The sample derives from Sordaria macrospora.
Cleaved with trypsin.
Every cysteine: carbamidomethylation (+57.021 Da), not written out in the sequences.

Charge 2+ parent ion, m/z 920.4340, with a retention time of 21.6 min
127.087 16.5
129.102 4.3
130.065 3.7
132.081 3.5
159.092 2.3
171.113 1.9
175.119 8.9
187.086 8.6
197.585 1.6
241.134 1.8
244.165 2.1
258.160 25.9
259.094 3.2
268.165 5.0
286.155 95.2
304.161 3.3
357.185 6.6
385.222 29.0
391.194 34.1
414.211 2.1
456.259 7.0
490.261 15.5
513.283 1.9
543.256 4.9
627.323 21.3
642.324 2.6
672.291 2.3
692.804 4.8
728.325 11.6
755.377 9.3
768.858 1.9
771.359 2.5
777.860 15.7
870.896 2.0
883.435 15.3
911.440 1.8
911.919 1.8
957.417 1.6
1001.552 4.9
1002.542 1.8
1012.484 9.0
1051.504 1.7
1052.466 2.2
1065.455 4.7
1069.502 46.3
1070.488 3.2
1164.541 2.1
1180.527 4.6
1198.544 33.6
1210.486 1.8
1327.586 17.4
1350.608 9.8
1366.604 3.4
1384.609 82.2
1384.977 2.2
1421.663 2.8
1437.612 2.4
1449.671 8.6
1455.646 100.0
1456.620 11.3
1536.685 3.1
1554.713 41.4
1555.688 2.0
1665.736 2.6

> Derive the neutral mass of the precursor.
1838.853 Da; that is (m/z − 1.00728) times 2.

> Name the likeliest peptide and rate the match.
VWVAGEEGEQQHVSER
P(correct): 99%
Other candidates: nothing close

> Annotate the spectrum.
W immonium at 159.092 | internal VA at 171.113 | y1 at 175.119 | a2 at 258.160 | internal EE at 259.094 | b2 at 286.155 | y2 at 304.161 | b3 at 385.222 | y3 at 391.194 | internal WVAG at 414.211 | b4 at 456.259 | y4 at 490.261 | b5 at 513.283 | y5 at 627.323 | b6 at 642.324 | y12^2+ at 692.804 | y13^2+ at 728.325 | y6 at 755.377 | b14^2+ at 768.858 | b7 at 771.359 | y14^2+ at 777.860 | y15^2+ at 870.896 | y7 at 883.435 | precursor-NH3^2+ at 911.919 | y8 at 1012.484 | y9-NH3 at 1052.466 | y9 at 1069.502 | y10-H2O at 1180.527 | y10 at 1198.544 | y11 at 1327.586 | b12 at 1350.608 | y12-H2O at 1366.604 | y12 at 1384.609 | b13 at 1449.671 | y13 at 1455.646 | y14 at 1554.713 | b15 at 1665.736

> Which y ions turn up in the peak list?
y1, y2, y3, y4, y5, y6, y7, y8, y9, y10, y11, y12, y13, y14 and y15.

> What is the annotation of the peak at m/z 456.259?
The annotation at m/z 456.259 is b4, which stands for the first 4 residues (VWVA), charge 1+.